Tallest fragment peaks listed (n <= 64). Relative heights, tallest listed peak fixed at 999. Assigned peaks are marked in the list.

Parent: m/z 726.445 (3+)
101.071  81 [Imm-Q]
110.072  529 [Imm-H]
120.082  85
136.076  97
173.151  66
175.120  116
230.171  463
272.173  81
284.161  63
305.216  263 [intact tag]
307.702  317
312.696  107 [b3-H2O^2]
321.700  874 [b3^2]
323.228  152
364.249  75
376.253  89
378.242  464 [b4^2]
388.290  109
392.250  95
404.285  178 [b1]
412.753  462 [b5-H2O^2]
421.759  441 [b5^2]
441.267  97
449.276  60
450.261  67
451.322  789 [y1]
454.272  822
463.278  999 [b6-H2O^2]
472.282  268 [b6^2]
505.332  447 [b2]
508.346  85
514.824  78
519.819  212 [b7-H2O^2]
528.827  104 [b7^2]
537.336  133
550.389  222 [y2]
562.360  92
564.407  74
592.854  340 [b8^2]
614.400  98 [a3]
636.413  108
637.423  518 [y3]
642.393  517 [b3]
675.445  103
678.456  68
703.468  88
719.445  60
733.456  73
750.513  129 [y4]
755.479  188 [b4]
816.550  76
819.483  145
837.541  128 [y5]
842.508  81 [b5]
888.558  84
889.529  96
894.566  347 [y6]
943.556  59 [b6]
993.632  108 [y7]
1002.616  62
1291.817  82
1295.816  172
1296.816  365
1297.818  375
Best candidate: (+304.21)-VTHLSTLQVGSLSVK(+304.21), probability 99%
Chemical formula: C85[13C]14H171N21[15N]4O28; Theoretical neutral mass: 2176.3076 Da; Matched intensity: 63%; Protein's organism: Mus musculus; Order not fixed by the main ion series: none

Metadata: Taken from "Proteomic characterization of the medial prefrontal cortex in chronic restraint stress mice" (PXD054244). The sample under study is from Mus musculus. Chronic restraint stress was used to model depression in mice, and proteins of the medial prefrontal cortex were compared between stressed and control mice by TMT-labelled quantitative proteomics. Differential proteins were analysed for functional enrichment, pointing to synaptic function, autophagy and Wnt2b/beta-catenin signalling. Experimental condition: material: medial prefrontal cortex. Proteins were cut into peptides with trypsin. The spectra were recorded on Orbitrap Fusion Lumos.